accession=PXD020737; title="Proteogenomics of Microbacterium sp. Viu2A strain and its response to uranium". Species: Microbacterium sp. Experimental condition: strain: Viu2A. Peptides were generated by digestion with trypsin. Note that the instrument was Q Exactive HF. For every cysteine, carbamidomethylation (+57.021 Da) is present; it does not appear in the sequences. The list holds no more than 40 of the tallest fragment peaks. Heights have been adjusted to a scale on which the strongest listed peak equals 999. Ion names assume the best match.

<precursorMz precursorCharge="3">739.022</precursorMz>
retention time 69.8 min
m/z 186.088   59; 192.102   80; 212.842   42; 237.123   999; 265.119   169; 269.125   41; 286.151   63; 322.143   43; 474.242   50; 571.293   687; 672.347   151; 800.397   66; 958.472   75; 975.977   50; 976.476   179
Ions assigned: {"y_4": 474.242, "y_5 +P": 571.293, "y_5 2+": 286.151, "y_6 +T": 672.347, "y_7 +Q": 800.397, "y_9 +GT": 958.472, "y_17 2+": 975.977, "b_2 +TY": 265.119, "b_3 +G": 322.143, "a_2": 237.123, "internal-GQ": 186.088, "internal-PGN": 269.125}
Interpretation: TYGQVFREFEGTQTPGNQR
Match probability: 90%
Runners-up: none
Share of listed intensity explained: 89%
Order not fixed by the main ion series: T1-Y2, Q4-E10, G11-T12, G16-R19